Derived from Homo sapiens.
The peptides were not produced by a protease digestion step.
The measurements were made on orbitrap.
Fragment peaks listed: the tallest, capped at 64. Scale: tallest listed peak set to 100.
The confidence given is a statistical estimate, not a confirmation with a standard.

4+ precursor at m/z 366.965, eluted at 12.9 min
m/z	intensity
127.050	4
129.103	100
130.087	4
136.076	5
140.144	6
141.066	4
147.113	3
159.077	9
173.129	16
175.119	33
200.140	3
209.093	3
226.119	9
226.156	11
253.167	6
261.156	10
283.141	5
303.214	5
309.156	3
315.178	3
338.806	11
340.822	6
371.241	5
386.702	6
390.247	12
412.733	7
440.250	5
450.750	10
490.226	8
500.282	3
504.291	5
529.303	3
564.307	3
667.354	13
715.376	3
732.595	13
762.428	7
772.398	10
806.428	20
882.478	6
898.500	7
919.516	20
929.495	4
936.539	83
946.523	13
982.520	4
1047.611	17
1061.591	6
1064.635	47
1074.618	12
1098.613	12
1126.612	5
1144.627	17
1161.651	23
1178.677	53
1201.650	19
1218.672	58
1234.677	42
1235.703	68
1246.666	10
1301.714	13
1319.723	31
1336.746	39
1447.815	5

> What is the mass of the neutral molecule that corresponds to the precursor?
1463.831 Da, calculated as (m/z − 1.00728) × 4.

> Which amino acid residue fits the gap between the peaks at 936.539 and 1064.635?
Observed 128.096, residue mass 128.095, matched to lysine (K).

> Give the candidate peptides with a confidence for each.
KTGNKIRYNSKR, 99%

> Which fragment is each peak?
936.539 is y7, 1235.703 is y10, 1218.672 is y10-NH3, 1178.677 is y9, 1064.635 is y8, 1336.746 is y11, 175.119 is y1, 1319.723 is y11-NH3, 1161.651 is y9-NH3, 919.516 is y7-NH3, 806.428 is y6-NH3, 1047.611 is y8-NH3, 1144.627 is b10-H2O, 667.354 is y5, 390.247 is y3, 159.077 is int(TG), 136.076 is imm. Y, 303.214 is y2, 504.291 is y4, 141.066 is int(TG-H2O)

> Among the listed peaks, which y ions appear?
y1, y2, y3, y4, y5, y7, y8, y9, y10 and y11.

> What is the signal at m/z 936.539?
m/z 936.539 represents y7, namely the last 7 residues (IRYNSKR), charge 1+.